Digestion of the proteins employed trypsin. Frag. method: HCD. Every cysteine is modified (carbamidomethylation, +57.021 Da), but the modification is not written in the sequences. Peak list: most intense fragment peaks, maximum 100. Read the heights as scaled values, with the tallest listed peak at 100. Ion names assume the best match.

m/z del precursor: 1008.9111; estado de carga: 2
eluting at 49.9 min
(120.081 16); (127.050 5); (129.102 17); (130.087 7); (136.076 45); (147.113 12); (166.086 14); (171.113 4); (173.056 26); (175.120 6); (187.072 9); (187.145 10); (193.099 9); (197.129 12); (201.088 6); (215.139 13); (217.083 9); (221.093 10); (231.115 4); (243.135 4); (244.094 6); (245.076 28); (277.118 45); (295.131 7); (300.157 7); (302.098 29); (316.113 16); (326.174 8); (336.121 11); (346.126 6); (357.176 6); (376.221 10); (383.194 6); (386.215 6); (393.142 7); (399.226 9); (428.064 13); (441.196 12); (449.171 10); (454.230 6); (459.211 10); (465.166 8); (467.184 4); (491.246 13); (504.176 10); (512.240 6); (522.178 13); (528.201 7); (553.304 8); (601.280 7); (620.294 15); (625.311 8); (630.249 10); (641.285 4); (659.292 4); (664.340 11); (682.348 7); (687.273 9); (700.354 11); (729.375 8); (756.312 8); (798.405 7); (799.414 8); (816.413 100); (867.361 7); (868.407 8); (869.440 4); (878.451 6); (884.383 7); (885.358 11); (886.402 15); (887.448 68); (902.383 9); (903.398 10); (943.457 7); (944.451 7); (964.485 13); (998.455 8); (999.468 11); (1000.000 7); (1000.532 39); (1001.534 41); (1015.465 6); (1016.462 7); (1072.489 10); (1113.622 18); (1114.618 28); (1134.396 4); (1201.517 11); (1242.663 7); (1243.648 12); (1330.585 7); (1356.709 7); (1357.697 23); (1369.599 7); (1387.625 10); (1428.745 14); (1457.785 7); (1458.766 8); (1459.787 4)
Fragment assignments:
166.086 → y1 +F
295.131 → y2 +E
467.184 → y4 +GD
630.249 → y5 +Y
687.273 → y6 +G
399.226 → b4
700.354 → b7 +TAE
886.402 → b9 +GE
943.457 → b10 +G
1072.489 → b11 +E
1201.517 → b12 +E
1330.585 → b13 +E
277.118 → y2-H2O
449.171 → y4-H2O
553.304 → b6-H2O
682.348 → b7-H2O
868.407 → b9-H2O
1369.599 → b14-H2O
129.102 → a2
244.094 → internal GEG
300.157 → internal GIE
302.098 → internal GDE
336.121 → internal YGD
393.142 → internal GYGD
465.166 → internal YGDE
120.081 → imm. F
136.076 → imm. Y
Best hit: VGIETAEGEGEEEGYGDEF
Confidence: very strong, 99%
PTMs: none
Chemical formula: C85H121N19O38
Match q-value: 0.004
Measured neutral mass: 2015.808 Da